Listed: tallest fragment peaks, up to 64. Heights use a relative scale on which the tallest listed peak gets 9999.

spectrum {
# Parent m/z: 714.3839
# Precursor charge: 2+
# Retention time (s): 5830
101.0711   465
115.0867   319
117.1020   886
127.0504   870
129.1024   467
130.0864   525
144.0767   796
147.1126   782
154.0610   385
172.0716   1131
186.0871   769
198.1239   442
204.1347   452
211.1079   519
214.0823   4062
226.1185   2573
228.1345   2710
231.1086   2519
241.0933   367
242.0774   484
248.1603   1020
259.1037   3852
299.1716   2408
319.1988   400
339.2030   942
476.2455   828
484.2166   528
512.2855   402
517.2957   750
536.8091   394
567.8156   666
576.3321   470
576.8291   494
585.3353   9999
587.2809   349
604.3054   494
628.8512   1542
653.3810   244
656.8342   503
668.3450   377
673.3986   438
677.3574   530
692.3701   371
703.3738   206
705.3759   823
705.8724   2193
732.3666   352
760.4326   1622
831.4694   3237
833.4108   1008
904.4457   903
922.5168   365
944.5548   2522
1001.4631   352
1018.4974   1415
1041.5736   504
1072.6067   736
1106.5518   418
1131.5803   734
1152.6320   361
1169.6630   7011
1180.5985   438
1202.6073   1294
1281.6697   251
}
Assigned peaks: y1 at 147.1126, y2 at 248.1603, y3 at 319.1988, y5 at 517.2957, y6 at 673.3986, y7 at 760.4326, y8 at 831.4694, y9 at 944.5548, y10 at 1072.6067, y10++ at 536.8091, y11 at 1169.6630, y11++ at 585.3353, y12++ at 628.8512, b1 at 172.0716, b2 at 259.1037, b4 at 484.2166, b11 at 1180.5985, y1-H2O at 129.1024, y1-NH3 at 130.0864, y11-NH3 at 1152.6320, y11-H2O++ at 576.3321, y11-NH3++ at 576.8291, b2-H2O at 241.0933, b2-NH3 at 242.0774, a1 at 144.0767, a2 at 231.1086, parent-H2O++ at 705.3759, parent-NH3++ at 705.8724, PQ-CO internal at 198.1239, PQ internal at 226.1185, PQL internal at 339.2030, imm(Q) at 101.0711
Call: [+57.0215]-NSPQLASRPTATK - probable, 90%
Modifications: carbamidomethylation on the N-terminus | Elemental formula: C59H102N20O21 | Share of listed intensity explained: 66% | Bonds covered: 11 of 12 | Measured neutral mass: 1426.753 Da

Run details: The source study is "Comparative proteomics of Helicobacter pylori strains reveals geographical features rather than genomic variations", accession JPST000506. The digest was prepared with trypsin.